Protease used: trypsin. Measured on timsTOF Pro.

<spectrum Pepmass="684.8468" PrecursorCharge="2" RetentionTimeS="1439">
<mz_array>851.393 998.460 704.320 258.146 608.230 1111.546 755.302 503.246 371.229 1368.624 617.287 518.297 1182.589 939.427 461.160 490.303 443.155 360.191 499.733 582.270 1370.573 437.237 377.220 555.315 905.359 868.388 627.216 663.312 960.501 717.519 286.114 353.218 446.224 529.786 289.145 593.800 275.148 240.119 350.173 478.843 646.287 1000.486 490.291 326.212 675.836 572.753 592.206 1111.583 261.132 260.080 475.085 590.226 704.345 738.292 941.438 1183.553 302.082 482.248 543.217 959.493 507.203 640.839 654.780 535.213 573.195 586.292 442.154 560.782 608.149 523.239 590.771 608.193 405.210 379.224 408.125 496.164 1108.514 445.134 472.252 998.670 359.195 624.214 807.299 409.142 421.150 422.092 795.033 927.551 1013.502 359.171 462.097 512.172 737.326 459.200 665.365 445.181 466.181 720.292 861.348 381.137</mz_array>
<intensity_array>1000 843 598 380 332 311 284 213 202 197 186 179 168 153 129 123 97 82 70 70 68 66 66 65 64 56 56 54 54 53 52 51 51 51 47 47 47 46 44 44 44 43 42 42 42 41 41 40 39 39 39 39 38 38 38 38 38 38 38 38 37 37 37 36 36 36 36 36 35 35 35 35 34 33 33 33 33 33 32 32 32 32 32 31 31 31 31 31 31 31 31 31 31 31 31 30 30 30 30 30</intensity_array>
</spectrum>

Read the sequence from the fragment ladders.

From precursor m/z 684.8468 and charge 2+, the neutral mass comes to 1367.679 Da.

y ions read from the C-terminal end; the starting point is water plus a proton (19.018):
y? 359.195: +340.177 = a gap (residues unknown)
y? 446.224: +87.029 = S
y? 503.246: +57.022 = G
y? 617.287: +114.041 = N
y? 704.320: +87.033 = S
y? 851.393: +147.073 = F
y? 998.460: +147.067 = F
y? 1111.546: +113.086 = L/I
y? 1182.589: +71.043 = A
The gap from the last y ion to the whole peptide (MH+) is 186.10, which corresponds to possibly W, or S + V

The b ions, taken from the N-terminus, build up from a proton (1.007):
b? 258.146: +257.139 = possibly E + K, or R + T
b? 371.229: +113.083 = L/I
b? 518.297: +147.068 = F
b? 665.365: +147.068 = F

Putting the steps together: {186.10}ALFFSNGS{340.177}. This is not a full sequence. Read L as L or I.

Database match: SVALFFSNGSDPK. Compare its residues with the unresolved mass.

Gap 186.10 -> SV (186.100)
Gap 340.177 -> DPK (340.175)
The peptide's calculated mass is 1367.672 Da.

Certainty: 0.99
What each peak is: 359.195 is y3 | 446.224 is y4 | 503.246 is y5 | 617.287 is y6 | 704.320 is y7 | 851.393 is y8 | 998.460 is y9 | 499.733 is y9²⁺ | 1111.546 is y10 | 1182.589 is y11 | 258.146 is b3 | 371.229 is b4 | 518.297 is b5 | 665.365 is b6 | 353.218 is b4-H2O | 490.303 is a5 | 675.836 is precursor-H2O²⁺